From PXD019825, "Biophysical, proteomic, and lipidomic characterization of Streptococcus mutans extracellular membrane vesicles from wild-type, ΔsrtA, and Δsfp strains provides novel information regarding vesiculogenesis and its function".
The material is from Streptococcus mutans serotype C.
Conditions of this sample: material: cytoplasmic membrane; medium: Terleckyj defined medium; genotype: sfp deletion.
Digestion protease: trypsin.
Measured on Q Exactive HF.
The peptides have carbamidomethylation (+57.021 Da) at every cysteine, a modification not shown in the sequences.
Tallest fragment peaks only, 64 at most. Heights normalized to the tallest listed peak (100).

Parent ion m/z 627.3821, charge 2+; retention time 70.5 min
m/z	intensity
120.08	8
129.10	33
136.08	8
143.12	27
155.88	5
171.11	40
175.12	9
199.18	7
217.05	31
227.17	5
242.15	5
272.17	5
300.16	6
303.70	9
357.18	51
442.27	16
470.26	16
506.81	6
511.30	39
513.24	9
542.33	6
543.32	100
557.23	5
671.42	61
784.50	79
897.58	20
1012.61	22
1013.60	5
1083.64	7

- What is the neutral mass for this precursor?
  Multiplying (m/z − 1.00728) by 2 gives a neutral mass of 1252.750 Da.

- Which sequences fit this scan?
  GLADIIKPALSR
Certainty: very high, 99%
Close rivals: none

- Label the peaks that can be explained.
  143.12 (a2), 171.11 (b2), 175.12 (y1), 199.18 (II-CO internal), 227.17 (II internal), 242.15 (b3), 300.16 (LAD internal), 357.18 (b4), 442.27 (a5), 470.26 (b5), 506.81 (y9++), 542.33 (y10++), 543.32 (y5), 671.42 (y6), 784.50 (y7), 897.58 (y8), 1012.61 (y9), 1083.64 (y10)

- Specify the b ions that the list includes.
  b2, b3, b4 and b5.

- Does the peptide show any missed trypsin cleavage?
  None.

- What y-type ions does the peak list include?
  y1, y5, y6, y7, y8, y9 and y10.